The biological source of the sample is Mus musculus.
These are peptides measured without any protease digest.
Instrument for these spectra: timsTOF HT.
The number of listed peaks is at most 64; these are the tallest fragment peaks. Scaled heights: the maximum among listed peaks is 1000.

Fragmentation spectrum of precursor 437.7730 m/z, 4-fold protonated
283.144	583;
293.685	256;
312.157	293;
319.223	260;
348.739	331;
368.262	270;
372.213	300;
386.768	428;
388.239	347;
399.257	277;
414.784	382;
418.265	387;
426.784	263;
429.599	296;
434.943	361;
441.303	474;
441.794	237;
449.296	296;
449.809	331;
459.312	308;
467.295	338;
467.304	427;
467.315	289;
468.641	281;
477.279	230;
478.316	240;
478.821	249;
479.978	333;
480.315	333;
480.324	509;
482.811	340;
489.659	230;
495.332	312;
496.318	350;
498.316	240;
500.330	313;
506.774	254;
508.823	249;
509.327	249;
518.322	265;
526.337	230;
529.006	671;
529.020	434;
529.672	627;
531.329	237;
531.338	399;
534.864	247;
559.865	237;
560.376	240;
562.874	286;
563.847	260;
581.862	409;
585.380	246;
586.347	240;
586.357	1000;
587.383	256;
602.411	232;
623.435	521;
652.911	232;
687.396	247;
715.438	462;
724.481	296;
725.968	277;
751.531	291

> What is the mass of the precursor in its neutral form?
1747.063 Da, the result of (m/z minus 1.00728) times 4.

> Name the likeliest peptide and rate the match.
YFKLRPKKTPAVKAT
Reliability: high, 99%

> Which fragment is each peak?
418.265: y4+ | 586.357: y6+ | 293.685: y6++ | 687.396: y7+ | 479.978: y13+++ | 529.006: y14+++ | 467.295: b7++ | 531.338: b8++ | 581.862: b9++ | 388.239: b9+++ | 715.438: b12++ | 283.144: a2+ | 480.315: y13+++ isotope

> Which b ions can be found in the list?
b7, b8, b9 and b12.

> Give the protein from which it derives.
ATP synthase F(0) complex subunit k, mitochondrial (Atp5mk, Q78IK2), residues 44 to 58.